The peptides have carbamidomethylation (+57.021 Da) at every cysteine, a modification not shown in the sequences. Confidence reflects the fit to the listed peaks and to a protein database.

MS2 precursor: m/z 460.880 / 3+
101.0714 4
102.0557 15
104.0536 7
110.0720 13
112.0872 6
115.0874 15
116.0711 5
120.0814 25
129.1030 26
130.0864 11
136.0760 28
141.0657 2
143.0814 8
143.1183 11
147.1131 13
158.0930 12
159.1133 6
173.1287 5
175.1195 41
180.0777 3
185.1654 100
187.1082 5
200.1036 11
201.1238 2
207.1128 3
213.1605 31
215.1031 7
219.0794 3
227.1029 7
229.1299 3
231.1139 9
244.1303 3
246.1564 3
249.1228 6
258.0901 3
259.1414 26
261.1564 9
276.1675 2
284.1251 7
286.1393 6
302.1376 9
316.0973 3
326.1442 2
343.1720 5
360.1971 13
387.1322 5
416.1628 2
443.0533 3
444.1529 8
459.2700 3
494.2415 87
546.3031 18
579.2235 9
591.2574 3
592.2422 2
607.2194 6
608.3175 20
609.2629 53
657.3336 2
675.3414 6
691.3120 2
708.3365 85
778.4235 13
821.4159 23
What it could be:
1. CPEGYVESVNAR, near certain, 99%
Formula: C57H89N17O21S | Calculated mass: 1379.6140 Da | Matched intensity: 21% | Bond coverage: 10 of 11 | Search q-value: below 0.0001 | From protein: TDP-N-acetylfucosamine:lipid II N-acetylfucosaminyltransferase (TPHV1_10082, A0A0B7GPC7) | Order not fixed by the main ion series: C1-P2
Fragment annotation: {"imm E": 102.0557, "imm R-NH3": 112.0872, "imm Y": 136.0760, "y1-NH3": 158.0930, "y1": 175.1195, "y2-NH3": 229.1299, "y2": 246.1564, "b2": 258.0901, "y3-NH3": 343.1720, "y3": 360.1971, "b3": 387.1322, "a4": 416.1628, "b4": 444.1529, "y4": 459.2700, "y5": 546.3031, "a5": 579.2235, "b5": 607.2194, "y6-H2O": 657.3336, "y6": 675.3414}
Further peaks fit a co-eluting peptide: VLVDSMTR, 2+, precursor 460.75. Ions: b2 213.1605, y2 276.1675, y4 494.2415, y5 609.2629, y6 708.3365, y7 821.4159

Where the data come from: Sample conditions: material: cell pellet. The protease here was trypsin. Run on Q Exactive.